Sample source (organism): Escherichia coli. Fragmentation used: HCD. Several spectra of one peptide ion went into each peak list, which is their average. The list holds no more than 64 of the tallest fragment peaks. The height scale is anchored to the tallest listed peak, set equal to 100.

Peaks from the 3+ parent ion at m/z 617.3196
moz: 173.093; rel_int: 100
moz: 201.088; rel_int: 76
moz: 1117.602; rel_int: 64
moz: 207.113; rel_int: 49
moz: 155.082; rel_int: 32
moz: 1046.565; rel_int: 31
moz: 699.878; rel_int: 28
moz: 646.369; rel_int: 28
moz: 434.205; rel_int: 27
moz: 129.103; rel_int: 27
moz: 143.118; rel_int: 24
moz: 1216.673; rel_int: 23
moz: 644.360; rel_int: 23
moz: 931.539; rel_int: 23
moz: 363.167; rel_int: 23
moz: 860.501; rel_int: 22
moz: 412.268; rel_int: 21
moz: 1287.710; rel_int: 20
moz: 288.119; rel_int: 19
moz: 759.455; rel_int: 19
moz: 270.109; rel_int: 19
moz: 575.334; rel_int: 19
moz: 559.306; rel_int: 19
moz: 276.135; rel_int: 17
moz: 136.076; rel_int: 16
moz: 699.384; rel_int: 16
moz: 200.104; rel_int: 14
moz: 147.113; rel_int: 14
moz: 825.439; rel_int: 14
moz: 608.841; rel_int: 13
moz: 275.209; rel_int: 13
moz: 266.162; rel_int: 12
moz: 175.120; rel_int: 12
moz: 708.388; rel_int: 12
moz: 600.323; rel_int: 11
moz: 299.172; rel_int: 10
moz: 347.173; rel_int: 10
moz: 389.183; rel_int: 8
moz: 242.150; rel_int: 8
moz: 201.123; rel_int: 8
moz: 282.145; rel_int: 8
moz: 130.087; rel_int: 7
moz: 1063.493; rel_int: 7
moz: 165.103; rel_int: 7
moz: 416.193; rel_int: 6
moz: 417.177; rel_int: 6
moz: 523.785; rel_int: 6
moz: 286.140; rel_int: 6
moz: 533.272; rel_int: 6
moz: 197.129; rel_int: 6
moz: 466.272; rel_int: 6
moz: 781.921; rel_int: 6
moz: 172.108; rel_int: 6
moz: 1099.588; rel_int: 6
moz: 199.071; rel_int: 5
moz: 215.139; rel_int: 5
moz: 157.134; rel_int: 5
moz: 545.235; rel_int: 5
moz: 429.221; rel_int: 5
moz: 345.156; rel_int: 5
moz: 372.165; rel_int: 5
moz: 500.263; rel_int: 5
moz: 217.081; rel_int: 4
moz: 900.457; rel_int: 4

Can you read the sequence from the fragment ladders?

Precursor record: m/z 617.3196 | charge 3+ | neutral mass 1848.937 Da.

Series: y; read from: C-terminus; start: water plus a proton (19.018):
y1 147.113: +128.095 = K
y2 275.209: +128.096 = K
y3 412.268: +137.059 = H
y4 575.334: +163.066 = Y
y5 646.369: +71.035 = A
y6 759.455: +113.086 = L/I
y7 860.501: +101.046 = T
y8 931.539: +71.038 = A
y9 1046.565: +115.026 = D
y10 1117.602: +71.037 = A
y11 1216.673: +99.071 = V
y12 1287.710: +71.037 = A
MH+ minus the last y ion: 562.23 = an unread stretch

b ladder, starting at 1.007 for a proton, read from the N-terminus:
b2 201.088: +200.081 = tentatively A + E, or C + P, order unknown
b3 288.119: +87.031 = S

The complement of y 1287.710 lies 275.12 from b 288.119: tentatively F + Q, or K + M(+15.99), order unknown

From these steps alone: [gap 200.081]S[gap 275.12]AVADATLAYHKK. I and L are not distinguished.

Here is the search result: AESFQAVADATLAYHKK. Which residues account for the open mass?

Gap 200.081 -> AE (200.080)
Gap 275.12 -> FQ (275.127)
Whole peptide: calculated 1848.937 Da, measured 1848.937.

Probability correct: 0.99
Fragment ions: 147.113: y1 | 275.209: y2 | 412.268: y3 | 575.334: y4 | 646.369: y5 | 759.455: y6 | 860.501: y7 | 931.539: y8 | 466.272: y8++ | 1046.565: y9 | 523.785: y9++ | 1117.602: y10 | 559.306: y10++ | 1216.673: y11 | 608.841: y11++ | 1287.710: y12 | 644.360: y12++ | 708.388: y13++ | 781.921: y14++ | 825.439: y15++ | 201.088: b2 | 288.119: b3 | 129.103: y1-H2O | 130.087: y1-NH3 | 1099.588: y10-H2O | 600.323: y11-NH3++ | 699.384: y13-H2O++ | 699.878: y13-NH3++ | 270.109: b3-H2O | 417.177: b4-H2O | 545.235: b5-H2O | 173.093: a2 | 172.108: QA-CO internal | 197.129: TL-H2O internal | 199.071: ES-H2O internal | 200.104: QA internal | 215.139: TL internal | 217.081: ES internal | 242.150: AVA internal | 266.162: HK internal | 276.135: FQ internal | 286.140: VAD internal | 299.172: QAV internal | 345.156: SFQ-H2O internal | 347.173: FQA internal | 363.167: SFQ internal | 372.165: AYH internal | 429.221: YHK internal | 434.205: SFQA internal | 500.263: AYHK internal | 136.076: Y immonium